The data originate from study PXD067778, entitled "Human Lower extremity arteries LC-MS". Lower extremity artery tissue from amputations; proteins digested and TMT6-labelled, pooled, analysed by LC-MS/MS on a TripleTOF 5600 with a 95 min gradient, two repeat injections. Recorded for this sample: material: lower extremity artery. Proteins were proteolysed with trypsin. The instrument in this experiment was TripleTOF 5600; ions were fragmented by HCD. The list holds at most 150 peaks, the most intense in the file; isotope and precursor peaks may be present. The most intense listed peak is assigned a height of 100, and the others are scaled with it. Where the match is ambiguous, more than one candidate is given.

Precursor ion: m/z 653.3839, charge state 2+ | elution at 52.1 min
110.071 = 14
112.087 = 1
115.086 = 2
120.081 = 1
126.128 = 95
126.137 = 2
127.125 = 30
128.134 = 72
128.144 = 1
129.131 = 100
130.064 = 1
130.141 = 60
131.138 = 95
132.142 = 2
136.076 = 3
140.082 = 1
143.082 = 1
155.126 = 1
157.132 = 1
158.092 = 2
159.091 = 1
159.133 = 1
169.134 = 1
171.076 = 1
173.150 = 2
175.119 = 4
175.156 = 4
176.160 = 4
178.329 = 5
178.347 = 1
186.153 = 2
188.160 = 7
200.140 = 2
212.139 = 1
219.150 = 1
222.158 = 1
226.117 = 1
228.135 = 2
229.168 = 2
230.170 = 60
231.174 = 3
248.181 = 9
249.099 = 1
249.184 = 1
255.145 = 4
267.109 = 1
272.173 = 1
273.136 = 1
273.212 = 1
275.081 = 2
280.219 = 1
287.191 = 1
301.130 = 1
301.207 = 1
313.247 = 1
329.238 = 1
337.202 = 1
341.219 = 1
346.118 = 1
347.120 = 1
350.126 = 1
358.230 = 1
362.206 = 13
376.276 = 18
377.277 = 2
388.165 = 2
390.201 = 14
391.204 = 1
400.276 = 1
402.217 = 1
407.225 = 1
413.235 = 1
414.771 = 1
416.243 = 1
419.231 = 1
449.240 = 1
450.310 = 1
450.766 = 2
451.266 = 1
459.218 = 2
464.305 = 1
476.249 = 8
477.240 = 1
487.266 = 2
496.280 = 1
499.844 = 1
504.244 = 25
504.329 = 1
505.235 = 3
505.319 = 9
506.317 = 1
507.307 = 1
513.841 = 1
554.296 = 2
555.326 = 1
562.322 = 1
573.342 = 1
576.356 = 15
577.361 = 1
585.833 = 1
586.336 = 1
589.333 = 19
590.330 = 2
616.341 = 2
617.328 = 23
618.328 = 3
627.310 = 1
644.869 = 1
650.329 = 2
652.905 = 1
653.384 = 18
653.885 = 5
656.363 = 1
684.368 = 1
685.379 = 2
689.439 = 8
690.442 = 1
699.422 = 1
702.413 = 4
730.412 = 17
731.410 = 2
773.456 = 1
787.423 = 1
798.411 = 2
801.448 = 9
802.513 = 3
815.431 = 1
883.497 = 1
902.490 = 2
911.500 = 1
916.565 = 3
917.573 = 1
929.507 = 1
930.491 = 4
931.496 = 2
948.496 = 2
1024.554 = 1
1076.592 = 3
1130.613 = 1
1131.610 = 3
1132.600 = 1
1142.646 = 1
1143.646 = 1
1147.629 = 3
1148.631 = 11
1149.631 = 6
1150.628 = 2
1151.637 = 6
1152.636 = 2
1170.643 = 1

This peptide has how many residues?
Length: 7 residues.

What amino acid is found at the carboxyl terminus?
K, lysine.

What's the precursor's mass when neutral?
M = (m/z − 1.00728) × 2 = 1304.753 Da.

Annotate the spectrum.
126.128: reporter ion | 126.137: reporter ion | 127.125: reporter ion | 128.134: reporter ion | 129.131: reporter ion | 130.141: reporter ion | 131.138: reporter ion | 132.142: reporter ion isotope | 200.140: int(NL-CO) | 228.135: int(NL) | 230.170: cleaved tag | 231.174: cleaved tag isotope | 341.219: int(NLL) | 362.206: a1 | 376.276: y1 | 377.277: y1 isotope | 390.201: b1 | 391.204: b1 isotope | 476.249: a2 | 504.244: b2 | 505.319: y2 | 576.356: y3 | 577.361: y3 isotope | 589.333: a3 | 617.328: b3 | 618.328: b3 isotope | 644.869: prec-NH3²⁺ | 653.384: prec²⁺ | 653.885: prec²⁺ isotope | 689.439: y4 | 690.442: y4 isotope | 702.413: a4 | 730.412: b4 | 731.410: b4 isotope | 773.456: a5 | 801.448: b5 | 902.490: a6 | 916.565: y6 | 917.573: y6 isotope | 930.491: b6 | 931.496: b6 isotope

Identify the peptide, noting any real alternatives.
(tmt)-C(cam)NLLAEK(tmt) [0.99]

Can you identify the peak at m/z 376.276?
The ion observed at m/z 376.276 is y1. It represents the last residue (K), charge 1+.

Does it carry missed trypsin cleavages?
Zero.